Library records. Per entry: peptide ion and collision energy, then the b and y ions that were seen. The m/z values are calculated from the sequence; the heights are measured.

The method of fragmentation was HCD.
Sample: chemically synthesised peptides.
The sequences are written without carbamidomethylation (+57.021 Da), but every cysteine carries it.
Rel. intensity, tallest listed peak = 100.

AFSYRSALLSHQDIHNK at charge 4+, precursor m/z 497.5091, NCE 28
mz=147.113 int=2 = y1
mz=219.113 int=7 = b2
mz=261.156 int=6 = y2
mz=398.215 int=2 = y3
mz=446.225 int=4 = y7^2
mz=489.741 int=4 = y8^2
mz=511.299 int=3 = y4
mz=546.283 int=2 = y9^2
mz=561.297 int=6 = y14^3
mz=590.308 int=100 = y15^3
mz=602.825 int=2 = y10^2
mz=617.322 int=1 = b11^2
mz=626.326 int=3 = y5
mz=639.331 int=23 = y16^3
mz=754.384 int=4 = y6
mz=783.378 int=1 = b7
mz=891.443 int=1 = y7

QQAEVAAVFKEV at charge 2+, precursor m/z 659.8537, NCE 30
mz=118.086 int=10 = y1
mz=247.129 int=8 = y2
mz=257.124 int=50 = b2
mz=328.162 int=15 = b3
mz=375.224 int=100 = y3
mz=457.204 int=11 = b4
mz=522.292 int=88 = y4
mz=556.273 int=6 = b5
mz=601.314 int=17 = b11^2
mz=621.361 int=39 = y5
mz=627.310 int=6 = b6
mz=692.398 int=53 = y6
mz=698.347 int=14 = b7
mz=763.435 int=90 = y7
mz=797.415 int=12 = b8
mz=862.503 int=41 = y8
mz=944.484 int=7 = b9
mz=991.546 int=26 = y9
mz=1062.583 int=59 = y10
mz=1190.642 int=5 = y11

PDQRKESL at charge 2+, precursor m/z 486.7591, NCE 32
mz=132.102 int=15 = y1
mz=213.087 int=33 = b2
mz=219.134 int=45 = y2
mz=313.174 int=26 = b5^2
mz=377.696 int=48 = b6^2
mz=380.719 int=74 = y6^2
mz=421.212 int=53 = b7^2
mz=625.342 int=16 = b5
mz=754.384 int=20 = b6
mz=760.431 int=75 = y6
mz=875.458 int=100 = y7

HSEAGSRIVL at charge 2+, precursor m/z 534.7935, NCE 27
mz=132.102 int=2 = y1
mz=225.098 int=93 = b2
mz=231.170 int=4 = y2
mz=354.141 int=38 = b3
mz=363.170 int=4 = b7^2
mz=419.712 int=18 = b8^2
mz=425.178 int=12 = b4
mz=469.246 int=56 = b9^2
mz=482.199 int=2 = b5
mz=587.388 int=5 = y5
mz=644.409 int=18 = y6
mz=715.446 int=45 = y7
mz=844.489 int=100 = y8
mz=931.521 int=3 = y9

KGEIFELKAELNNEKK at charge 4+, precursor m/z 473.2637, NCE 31
mz=138.108 int=4 = y2^2
mz=147.113 int=16 = y1
mz=186.124 int=3 = b2
mz=259.650 int=4 = y4^2
mz=275.208 int=14 = y2
mz=315.166 int=8 = b3
mz=316.672 int=3 = y5^2
mz=358.536 int=4 = y9^3
mz=373.214 int=7 = y6^2
mz=396.231 int=15 = y10^3
mz=404.250 int=7 = y3
mz=428.250 int=32 = b4
mz=437.735 int=3 = y7^2
mz=473.254 int=100 = y8^2
mz=488.268 int=3 = y12^3
mz=496.268 int=4 = b13^3
mz=508.792 int=4 = b9^2
mz=518.293 int=20 = y4
mz=525.963 int=3 = y13^3
mz=537.301 int=21 = y9^2
mz=539.282 int=2 = b14^3
mz=573.314 int=20 = b10^2
mz=575.319 int=14 = b5
mz=581.981 int=1 = b15^3
mz=587.984 int=11 = y15^3
mz=593.843 int=15 = y10^2
mz=629.856 int=6 = b11^2
mz=632.336 int=17 = y5
mz=658.364 int=14 = y11^2
mz=686.877 int=1 = b12^2
mz=704.361 int=15 = b6
mz=731.899 int=21 = y12^2
mz=743.899 int=1 = b13^2
mz=745.420 int=7 = y6
mz=788.441 int=8 = y13^2
mz=808.420 int=1 = b14^2
mz=817.445 int=12 = b7
mz=874.463 int=4 = y7
mz=945.500 int=10 = y8
mz=1073.595 int=1 = y9

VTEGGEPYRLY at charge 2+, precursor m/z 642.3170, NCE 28
mz=182.081 int=5 = y1
mz=201.123 int=27 = b2
mz=295.165 int=4 = y2
mz=330.166 int=2 = b3
mz=356.195 int=9 = y5^2
mz=387.187 int=2 = b4
mz=444.209 int=2 = b5
mz=451.266 int=6 = y3
mz=495.238 int=3 = b9^2
mz=542.259 int=3 = y9^2
mz=551.780 int=2 = b10^2
mz=573.251 int=6 = b6
mz=592.783 int=8 = y10^2
mz=614.330 int=5 = y4
mz=711.382 int=100 = y5
mz=840.425 int=10 = y6
mz=897.446 int=18 = y7
mz=954.468 int=70 = y8
mz=989.469 int=4 = b9
mz=1083.510 int=65 = y9
mz=1102.553 int=2 = b10
mz=1184.558 int=15 = y10

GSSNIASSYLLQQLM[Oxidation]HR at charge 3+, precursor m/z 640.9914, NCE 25
mz=145.061 int=10 = b2
mz=175.119 int=7 = y1
mz=346.136 int=13 = b4
mz=459.213 int=23 = y3
mz=527.795 int=7 = y8^2
mz=572.297 int=7 = y4
mz=609.327 int=10 = y9^2
mz=652.843 int=20 = y10^2
mz=696.359 int=100 = y11^2
mz=700.356 int=13 = y5
mz=788.419 int=80 = y13^2
mz=828.414 int=13 = y6
mz=845.441 int=43 = y14^2
mz=888.957 int=50 = y15^2
mz=941.499 int=10 = y7

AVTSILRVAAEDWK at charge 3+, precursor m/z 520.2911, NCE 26
mz=171.113 int=14 = b2
mz=272.160 int=2 = b3
mz=333.192 int=10 = y2
mz=544.298 int=5 = y9^2
mz=600.840 int=5 = y10^2
mz=644.356 int=15 = y11^2
mz=648.299 int=1 = y5
mz=694.880 int=100 = y12^2
mz=744.414 int=2 = y13^2

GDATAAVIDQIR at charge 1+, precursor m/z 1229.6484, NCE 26
mz=175.119 int=11 = y1
mz=288.203 int=2 = y2
mz=416.262 int=69 = y3
mz=487.215 int=3 = b6
mz=531.289 int=3 = y4
mz=586.283 int=7 = b7
mz=699.367 int=5 = b8
mz=814.478 int=2 = y7
mz=885.515 int=2 = y8
mz=942.453 int=3 = b10
mz=1055.537 int=6 = b11
mz=1057.600 int=100 = y10

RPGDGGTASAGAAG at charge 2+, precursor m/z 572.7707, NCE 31
mz=147.076 int=22 = y2
mz=218.114 int=3 = y3
mz=275.135 int=4 = y4
mz=346.172 int=3 = y5
mz=400.188 int=11 = b9^2
mz=426.210 int=4 = b4
mz=433.204 int=3 = y6
mz=435.707 int=12 = b10^2
mz=464.218 int=100 = b11^2
mz=499.736 int=52 = b12^2
mz=535.255 int=15 = b13^2
mz=641.300 int=4 = b7
mz=712.337 int=11 = b8
mz=799.369 int=11 = b9
mz=870.406 int=12 = b10
mz=927.428 int=38 = b11
mz=998.465 int=37 = b12